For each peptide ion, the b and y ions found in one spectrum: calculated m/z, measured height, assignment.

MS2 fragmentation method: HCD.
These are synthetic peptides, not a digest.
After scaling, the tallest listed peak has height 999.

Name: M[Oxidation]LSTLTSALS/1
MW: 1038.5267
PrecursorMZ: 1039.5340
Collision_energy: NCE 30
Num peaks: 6
261.127 999 b2
348.159 250 b3
449.206 260 b4
562.291 200 b5
663.338 180 b6
821.407 130 b8

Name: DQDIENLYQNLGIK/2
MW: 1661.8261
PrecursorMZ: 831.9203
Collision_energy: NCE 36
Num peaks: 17
147.113 130 y1
244.093 569 b2
260.197 50 y2
317.218 230 y3
359.120 999 b3
430.302 190 y4
472.204 100 b4
544.345 250 y5
601.246 40 b5
672.404 140 y6
828.373 40 b7
835.467 400 y7
948.551 130 y8
1062.594 210 y9
1191.637 180 y10
1304.721 40 y11
1419.748 40 y12

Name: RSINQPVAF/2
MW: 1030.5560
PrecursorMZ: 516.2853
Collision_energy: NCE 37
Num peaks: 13
166.086 340 y1
236.137 70 b4++
237.123 150 y2
244.140 10 b2
300.167 140 b5++
348.693 30 b6++
357.224 70 b3
433.245 20 y4
471.267 250 b4
599.326 999 b5
696.379 20 b6
795.447 150 b7
866.484 70 b8

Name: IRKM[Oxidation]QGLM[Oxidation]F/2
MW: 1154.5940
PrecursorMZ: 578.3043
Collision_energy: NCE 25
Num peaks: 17
166.086 40 y1
270.192 90 b2
313.122 460 y2
398.287 60 b3
422.247 110 b7++
426.206 30 y3
483.227 30 y4
495.765 999 b8++
521.762 40 y8++
545.323 110 b4
611.286 40 y5
673.381 100 b5
730.403 60 b6
758.321 20 y6
843.487 320 b7
886.416 50 y7
990.522 10 b8

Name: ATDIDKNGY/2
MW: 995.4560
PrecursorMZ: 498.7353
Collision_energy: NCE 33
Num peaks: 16
173.092 639 b2
182.081 260 y1
239.103 110 y2
288.119 330 b3
353.146 120 y3
401.203 30 b4
463.217 40 y8++
481.241 350 y4
516.230 20 b5
596.267 999 y5
644.325 20 b6
709.352 609 y6
758.368 40 b7
815.389 60 b8
824.378 959 y7
925.426 80 y8

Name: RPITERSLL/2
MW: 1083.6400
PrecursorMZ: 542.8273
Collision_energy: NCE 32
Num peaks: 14
132.102 100 y1
245.186 80 y2
254.161 30 b2
367.245 30 b3
377.222 320 b6++
420.738 190 b7++
464.777 160 y8++
468.293 50 b4
477.280 230 b8++
488.319 150 y4
597.336 160 b5
718.409 160 y6
831.493 120 y7
928.546 999 y8

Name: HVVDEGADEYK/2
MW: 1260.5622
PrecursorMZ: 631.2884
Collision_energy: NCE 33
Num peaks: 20
147.113 180 y1
237.135 999 b2
310.176 330 y2
336.203 120 b3
354.669 20 b7++
439.219 130 y3
451.230 100 b4
554.246 100 y4
580.273 60 b5
625.283 30 y5
637.294 50 b6
682.304 140 y6
708.331 60 b7
811.347 160 y7
823.358 150 b8
926.374 200 y8
952.401 160 b9
1025.442 709 y9
1115.464 30 b10
1124.511 190 y10

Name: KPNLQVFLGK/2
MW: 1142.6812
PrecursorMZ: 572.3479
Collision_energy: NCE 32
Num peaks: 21
147.113 300 y1
204.134 999 y2
226.155 150 b2
291.174 50 b5++
317.218 410 y3
340.198 30 b3
340.708 40 b6++
414.242 30 b7++
464.287 320 y4
499.295 20 b9++
508.300 480 y9++
563.355 480 y5
581.341 150 b5
680.409 440 b6
691.414 150 y6
804.498 170 y7
827.477 430 b7
918.541 270 y8
940.561 260 b8
997.583 130 b9
1015.594 739 y9

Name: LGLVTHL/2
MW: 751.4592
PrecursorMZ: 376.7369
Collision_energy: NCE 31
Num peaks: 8
132.102 70 y1
171.113 230 b2
269.161 999 y2
370.208 589 y3
469.277 220 y4
582.361 90 y5
621.372 80 b6
639.382 410 y6

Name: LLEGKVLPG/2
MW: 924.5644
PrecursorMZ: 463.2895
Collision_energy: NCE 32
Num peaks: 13
173.092 999 y2
227.175 357 b2
286.176 112 y3
356.218 31 b3
406.747 20 y8++
413.239 20 b4
513.340 20 y5
541.334 82 b5
570.361 143 y6
640.403 418 b6
699.404 265 y7
753.487 143 b7
812.488 71 y8

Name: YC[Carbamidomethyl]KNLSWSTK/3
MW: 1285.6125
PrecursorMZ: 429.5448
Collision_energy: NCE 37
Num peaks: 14
147.113 659 y1
248.160 619 y2
324.101 270 b2
335.193 999 y3
340.165 70 b5++
452.196 50 b3
482.267 30 y8++
521.272 430 y4
562.282 30 y9++
566.239 290 b4
608.304 450 y5
679.323 30 b5
721.388 100 y6
835.431 170 y7